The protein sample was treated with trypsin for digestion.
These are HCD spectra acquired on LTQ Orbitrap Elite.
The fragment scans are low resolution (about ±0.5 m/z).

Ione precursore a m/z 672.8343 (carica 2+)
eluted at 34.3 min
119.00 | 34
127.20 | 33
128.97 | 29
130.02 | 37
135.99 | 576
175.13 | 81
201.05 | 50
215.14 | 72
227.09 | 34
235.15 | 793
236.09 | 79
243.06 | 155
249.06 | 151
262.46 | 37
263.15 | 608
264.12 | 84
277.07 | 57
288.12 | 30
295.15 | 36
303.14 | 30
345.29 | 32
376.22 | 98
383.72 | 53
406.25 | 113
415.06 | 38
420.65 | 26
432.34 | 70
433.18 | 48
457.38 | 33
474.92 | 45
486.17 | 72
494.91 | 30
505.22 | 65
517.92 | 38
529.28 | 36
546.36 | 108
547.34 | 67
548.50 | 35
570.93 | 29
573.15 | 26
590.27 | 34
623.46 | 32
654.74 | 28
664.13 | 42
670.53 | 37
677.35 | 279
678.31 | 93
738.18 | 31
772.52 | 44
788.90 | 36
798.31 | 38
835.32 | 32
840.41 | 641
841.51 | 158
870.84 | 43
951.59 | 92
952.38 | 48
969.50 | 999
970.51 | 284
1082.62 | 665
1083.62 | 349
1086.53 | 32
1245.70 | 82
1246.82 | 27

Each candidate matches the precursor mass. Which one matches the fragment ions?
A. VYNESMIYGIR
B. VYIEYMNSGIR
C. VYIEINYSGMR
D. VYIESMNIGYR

VYIEYMNSGIR, choice B. b and y ion matches: 9 for A, 15 for B, 10 for C and 10 for D.

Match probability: 99%
Matched peaks: 135.99: immonium Y, 175.13: y1, 235.15: a2, 263.15: b2, 288.12: y2, 345.29: y3, 376.22: b3, 432.34: y4, 505.22: b4, 529.28: y5-NH3, 546.36: y5, 623.46: y10++, 677.35: y6, 678.31: y6 13C, 840.41: y7, 841.51: y7 13C, 969.50: y8, 970.51: y8 13C, 1082.62: y9, 1083.62: y9 13C, 1245.70: y10, 1246.82: y10 13C